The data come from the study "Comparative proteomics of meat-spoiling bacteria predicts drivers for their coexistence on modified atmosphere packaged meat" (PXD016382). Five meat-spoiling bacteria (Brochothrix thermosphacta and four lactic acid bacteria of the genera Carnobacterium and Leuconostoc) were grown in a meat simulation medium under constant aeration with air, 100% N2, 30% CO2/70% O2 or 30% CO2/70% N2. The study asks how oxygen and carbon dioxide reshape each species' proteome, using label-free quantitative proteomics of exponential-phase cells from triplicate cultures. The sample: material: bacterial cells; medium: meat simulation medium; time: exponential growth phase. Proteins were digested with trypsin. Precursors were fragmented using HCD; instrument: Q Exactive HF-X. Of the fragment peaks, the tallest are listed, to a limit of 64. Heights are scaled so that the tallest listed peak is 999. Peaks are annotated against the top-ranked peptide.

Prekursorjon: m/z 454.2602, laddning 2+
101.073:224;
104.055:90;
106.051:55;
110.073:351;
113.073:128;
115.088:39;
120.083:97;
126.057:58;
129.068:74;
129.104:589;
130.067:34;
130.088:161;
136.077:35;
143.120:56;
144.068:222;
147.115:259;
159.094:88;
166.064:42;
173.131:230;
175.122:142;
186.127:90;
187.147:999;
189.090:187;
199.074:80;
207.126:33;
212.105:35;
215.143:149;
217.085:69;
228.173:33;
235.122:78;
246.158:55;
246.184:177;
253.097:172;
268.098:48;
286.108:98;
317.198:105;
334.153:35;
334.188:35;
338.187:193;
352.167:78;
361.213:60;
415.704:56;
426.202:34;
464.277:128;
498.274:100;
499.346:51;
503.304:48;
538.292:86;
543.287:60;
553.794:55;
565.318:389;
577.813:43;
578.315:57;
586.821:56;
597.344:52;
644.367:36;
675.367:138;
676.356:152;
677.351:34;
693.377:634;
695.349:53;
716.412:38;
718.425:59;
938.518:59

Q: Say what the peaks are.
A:
175.122	y1
246.158	y2
317.198	y3
565.318	y5
693.377	y6
215.143	b2
675.367	y6-H2O
676.356	y6-NH3
338.187	y6-H2O++
187.147	a2
101.073	Q immonium
120.083	F immonium

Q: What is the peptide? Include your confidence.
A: TLQTFAAR (99%)
Probably mixed in: DTSLKVPHGGGGIVHDVK [z=4] - y1 147.115, b2 217.085, y2 246.184, y3 361.213, y4 498.274, y5 597.344, b6 644.367, y10 938.518